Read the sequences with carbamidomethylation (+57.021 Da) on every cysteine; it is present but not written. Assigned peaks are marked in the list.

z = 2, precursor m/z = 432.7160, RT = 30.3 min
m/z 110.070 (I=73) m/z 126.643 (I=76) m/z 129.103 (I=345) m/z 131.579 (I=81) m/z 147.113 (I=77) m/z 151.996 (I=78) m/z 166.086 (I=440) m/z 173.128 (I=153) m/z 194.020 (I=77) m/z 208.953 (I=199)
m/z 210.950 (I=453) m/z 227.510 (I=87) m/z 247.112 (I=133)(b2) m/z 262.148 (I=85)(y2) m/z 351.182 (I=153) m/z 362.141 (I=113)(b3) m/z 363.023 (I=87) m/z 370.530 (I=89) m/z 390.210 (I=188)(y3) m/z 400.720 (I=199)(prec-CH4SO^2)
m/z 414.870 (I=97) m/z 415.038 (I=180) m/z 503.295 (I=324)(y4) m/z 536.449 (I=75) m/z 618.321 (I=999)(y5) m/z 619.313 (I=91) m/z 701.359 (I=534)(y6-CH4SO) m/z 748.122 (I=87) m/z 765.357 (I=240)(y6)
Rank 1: VM[Oxidation]DLQSR (99%)
Mods: oxidation on M2
Calculated mass: 863.4171 Da
Share of listed intensity explained: 48%
Bonds covered: 5 of 6
Protein: Cytochrome c oxidase subunit 5A, mitochondrial (COX5A, P00424)
Protein's organism: Saccharomyces cerevisiae
Precursor neutral mass: 863.417 Da
Termini: one end was not made by the enzyme
Order taken from the database: S6-R7

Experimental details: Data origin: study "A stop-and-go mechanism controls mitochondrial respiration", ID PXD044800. The biological source of the sample is Saccharomyces cerevisiae. Sample conditions: material: mitochondria. Proteolysis: trypsin. The measurements were made on Orbitrap Exploris 480.